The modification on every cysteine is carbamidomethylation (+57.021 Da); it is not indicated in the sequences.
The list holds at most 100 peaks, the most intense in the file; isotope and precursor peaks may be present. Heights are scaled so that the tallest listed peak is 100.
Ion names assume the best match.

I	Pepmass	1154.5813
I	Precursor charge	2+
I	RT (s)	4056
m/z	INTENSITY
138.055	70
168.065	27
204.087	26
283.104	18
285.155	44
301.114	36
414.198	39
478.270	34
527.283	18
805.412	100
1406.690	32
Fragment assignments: 478.270: y4+, 805.412: y7+ +PTE, 1406.690: y12+, 414.198: b4+, 527.283: b5+ +L, 283.104: internal EGN-H2O, 285.155: internal GNL, 301.114: internal EGN
Peptide call: IEGNLIFDPNNYLPTESMLK (90%)
Theoretical neutral mass: 2307.1457 Da; Error: +1.0 ppm; Matched intensity: 72%; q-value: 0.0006; Protein match: Apolipoprotein B (APOB, A0A3Q2HRX3); Organism: Equus caballus; Precursor neutral mass: 2307.148 Da

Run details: Species sampled: Equus caballus. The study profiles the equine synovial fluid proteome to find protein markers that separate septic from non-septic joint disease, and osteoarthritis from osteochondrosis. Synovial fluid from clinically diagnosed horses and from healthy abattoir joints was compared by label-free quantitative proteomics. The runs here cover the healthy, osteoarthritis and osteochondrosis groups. Sample details: material: synovial fluid; health: healthy; collection: post mortem, abattoir; extract: ProteoMiner low-abundance protein enrichment, on-bead tryptic digest. Digest: trypsin. Analysis was carried out on Q Exactive.